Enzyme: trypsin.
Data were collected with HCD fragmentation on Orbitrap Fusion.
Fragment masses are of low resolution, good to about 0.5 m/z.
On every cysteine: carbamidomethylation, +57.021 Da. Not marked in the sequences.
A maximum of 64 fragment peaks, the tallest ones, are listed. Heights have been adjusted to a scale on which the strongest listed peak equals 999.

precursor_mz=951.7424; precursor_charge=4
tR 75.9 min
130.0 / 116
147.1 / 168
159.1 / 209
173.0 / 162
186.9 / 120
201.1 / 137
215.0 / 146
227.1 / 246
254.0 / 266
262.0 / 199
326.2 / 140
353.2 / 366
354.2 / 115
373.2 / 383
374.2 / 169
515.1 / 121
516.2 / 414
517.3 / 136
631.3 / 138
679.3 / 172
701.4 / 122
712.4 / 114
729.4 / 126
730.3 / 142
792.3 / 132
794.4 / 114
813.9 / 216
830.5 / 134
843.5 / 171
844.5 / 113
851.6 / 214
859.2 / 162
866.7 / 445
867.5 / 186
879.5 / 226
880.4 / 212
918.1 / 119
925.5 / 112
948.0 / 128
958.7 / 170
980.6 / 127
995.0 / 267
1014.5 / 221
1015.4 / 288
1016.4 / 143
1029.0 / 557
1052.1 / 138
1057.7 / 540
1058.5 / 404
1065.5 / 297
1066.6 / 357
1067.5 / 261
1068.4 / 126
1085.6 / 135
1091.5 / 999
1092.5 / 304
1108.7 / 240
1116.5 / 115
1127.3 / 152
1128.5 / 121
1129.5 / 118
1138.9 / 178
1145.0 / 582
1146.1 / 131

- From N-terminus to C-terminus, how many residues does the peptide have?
  35 residues long.

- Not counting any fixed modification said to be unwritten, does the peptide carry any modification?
  None to report.

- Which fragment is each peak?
  147.1 [y1], 631.3 [y5], 730.3 [y6], 843.5 [y7], 866.7 [y15++], 958.7 [y17++], 1066.6 [y19++], 1116.5 [y20++], 813.9 [y22+++], 851.6 [y23+++], 1029.0 [y28+++], 1091.5 [y30+++], 1145.0 [y31+++], 159.1 [b2], 373.2 [b4], 1085.6 [b21++], 130.0 [y1-NH3], 712.4 [y6-H2O], 254.0 [b3-H2O], 515.1 [b5-H2O], 794.4 [a8], 980.6 [y8 or b19++], 1057.7 [y29+++ or y19-H2O++], 844.5 [y7 13C]

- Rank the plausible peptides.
  ASLTCTSTTEAEIHAVSEAIPLLNNLSHLVQELNK
Match confidence: confident, 99%

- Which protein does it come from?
  Transposon Ty1-DR6 Gag-Pol polyprotein (TY1B-DR6, P0C2I3), residues 1641 to 1675 (not unique: other genes encoding it, 17).

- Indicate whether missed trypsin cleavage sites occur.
  None were missed.